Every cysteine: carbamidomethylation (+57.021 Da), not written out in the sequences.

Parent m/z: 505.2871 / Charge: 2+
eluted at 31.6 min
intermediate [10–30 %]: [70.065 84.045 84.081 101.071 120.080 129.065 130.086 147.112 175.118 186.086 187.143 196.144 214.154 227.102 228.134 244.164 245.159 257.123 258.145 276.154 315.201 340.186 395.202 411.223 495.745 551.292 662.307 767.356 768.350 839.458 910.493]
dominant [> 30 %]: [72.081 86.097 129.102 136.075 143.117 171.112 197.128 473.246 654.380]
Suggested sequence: VAGQPEIAPK
Match confidence: 99%
Chemical formula: C45H76N12O14; Theoretical neutral mass: 1008.5604 Da; Mass error: -0.7 ppm; Bonds covered: 7 of 9; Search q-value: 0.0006
Fragment matches:
- y1, 147.112
- y2, 244.164
- y3, 315.201
- y6, 654.380
- y8, 839.458
- y9, 910.493
- b2, 171.112
- b3, 228.134
- y1-H2O, 129.102
- y1-NH3, 130.086
- y8-H2O 2+, 411.223
- a2, 143.117
- int(AG), 129.065
- int(GQ), 186.086
- int(PE), 227.102
- int(AGQ), 257.123
- int(PEI), 340.186
- imm. P, 70.065
- imm. V, 72.081
- imm. E-H2O, 84.045
- imm. K-NH3, 84.081
- imm. L/I, 86.097
- imm. Q, 101.071

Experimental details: Proteins were digested with trypsin. Acquisition: HCD on Q Exactive Plus.